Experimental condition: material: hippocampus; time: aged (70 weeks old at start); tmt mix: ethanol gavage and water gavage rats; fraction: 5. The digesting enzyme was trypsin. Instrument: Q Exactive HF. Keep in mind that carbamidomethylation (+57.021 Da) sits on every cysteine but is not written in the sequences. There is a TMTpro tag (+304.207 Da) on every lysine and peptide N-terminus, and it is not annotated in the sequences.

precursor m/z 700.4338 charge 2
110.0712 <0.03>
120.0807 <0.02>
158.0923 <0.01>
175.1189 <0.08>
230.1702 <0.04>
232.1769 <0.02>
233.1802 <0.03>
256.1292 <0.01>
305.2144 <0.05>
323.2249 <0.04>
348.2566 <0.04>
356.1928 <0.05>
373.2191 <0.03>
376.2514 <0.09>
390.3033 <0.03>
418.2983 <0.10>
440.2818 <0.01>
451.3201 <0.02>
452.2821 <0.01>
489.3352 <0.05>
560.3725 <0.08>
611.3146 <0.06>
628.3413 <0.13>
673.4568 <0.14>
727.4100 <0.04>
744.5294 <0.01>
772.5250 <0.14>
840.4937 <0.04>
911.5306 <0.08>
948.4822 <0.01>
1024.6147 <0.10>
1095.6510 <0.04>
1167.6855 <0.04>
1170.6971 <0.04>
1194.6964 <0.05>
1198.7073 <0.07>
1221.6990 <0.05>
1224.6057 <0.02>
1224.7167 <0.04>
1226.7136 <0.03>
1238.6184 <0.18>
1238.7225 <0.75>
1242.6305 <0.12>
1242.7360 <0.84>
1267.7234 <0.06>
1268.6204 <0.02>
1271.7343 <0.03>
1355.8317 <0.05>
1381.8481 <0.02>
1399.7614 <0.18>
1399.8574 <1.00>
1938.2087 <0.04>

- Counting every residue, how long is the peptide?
  11 amino acid residues.

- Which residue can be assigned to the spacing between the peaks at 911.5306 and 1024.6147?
  Observed difference: 113.0841. Matching residue: leucine or isoleucine (L/I). Residue mass: 113.0841.

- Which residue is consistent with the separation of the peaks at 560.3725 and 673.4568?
  Subtraction gives 113.0843, which matches the residue mass of leucine or isoleucine (L/I) (113.0841).

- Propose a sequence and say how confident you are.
  * ALALVPGTPTR 99%

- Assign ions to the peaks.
  y1-NH3 158.0923
y1 175.1189
int. PGT 256.1292
whole tag 305.2144
a1 348.2566
y3-NH3 356.1928
y3 373.2191
b1 376.2514
b2 489.3352
b3 560.3725
y6-NH3 611.3146
y6 628.3413
b4 673.4568
y7 727.4100
a5 744.5294
b5 772.5250
y8 840.4937
y9 911.5306
y10 1024.6147
precursor 1399.8574

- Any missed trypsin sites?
  No.

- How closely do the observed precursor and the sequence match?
  Error in ppm: +0.8 (calculated m/z 700.4332).

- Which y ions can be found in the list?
  y1, y3, y6, y7, y8, y9 and y10.